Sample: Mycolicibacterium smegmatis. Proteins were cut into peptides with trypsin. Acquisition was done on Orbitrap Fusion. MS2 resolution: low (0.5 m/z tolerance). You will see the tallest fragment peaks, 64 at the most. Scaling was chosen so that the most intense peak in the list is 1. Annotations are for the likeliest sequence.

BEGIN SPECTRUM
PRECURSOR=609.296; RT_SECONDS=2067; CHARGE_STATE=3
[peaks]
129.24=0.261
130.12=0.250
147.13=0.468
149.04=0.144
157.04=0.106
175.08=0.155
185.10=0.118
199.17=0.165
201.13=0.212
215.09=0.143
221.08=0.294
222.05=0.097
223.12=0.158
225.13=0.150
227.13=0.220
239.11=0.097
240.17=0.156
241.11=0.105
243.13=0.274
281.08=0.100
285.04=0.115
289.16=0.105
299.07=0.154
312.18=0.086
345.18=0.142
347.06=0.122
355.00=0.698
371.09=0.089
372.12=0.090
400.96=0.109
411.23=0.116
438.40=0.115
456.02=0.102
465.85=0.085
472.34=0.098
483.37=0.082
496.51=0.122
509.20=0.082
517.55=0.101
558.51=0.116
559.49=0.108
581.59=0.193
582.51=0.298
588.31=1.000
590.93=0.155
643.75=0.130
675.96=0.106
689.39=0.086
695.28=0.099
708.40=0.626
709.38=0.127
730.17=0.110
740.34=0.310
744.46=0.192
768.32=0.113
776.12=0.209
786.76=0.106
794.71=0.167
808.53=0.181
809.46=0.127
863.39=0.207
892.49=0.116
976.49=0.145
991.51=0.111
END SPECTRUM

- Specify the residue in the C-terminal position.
  The residue is lysine (K).

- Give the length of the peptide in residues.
  The peptide is 15 residues long.

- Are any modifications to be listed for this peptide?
  Yes. To report: oxidation on M9.

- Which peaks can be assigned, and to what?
  147.13,y1
347.06,y3
590.93,b9^2
675.96,b11^2
740.34,b12^2
776.12,b13^2

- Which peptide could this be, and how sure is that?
  1. ARLDRYEEM(+15.99)VAEAEK, probability 98%

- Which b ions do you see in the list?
  b9, b11, b12 and b13.

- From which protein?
  Energy-dependent translational throttle protein EttA (ettA, I7FI28), residues 285 to 299.

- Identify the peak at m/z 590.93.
  The peak at m/z 590.93 is the ion b9^2, which here means the first 9 residues (ARLDRYEEM), charge 2+.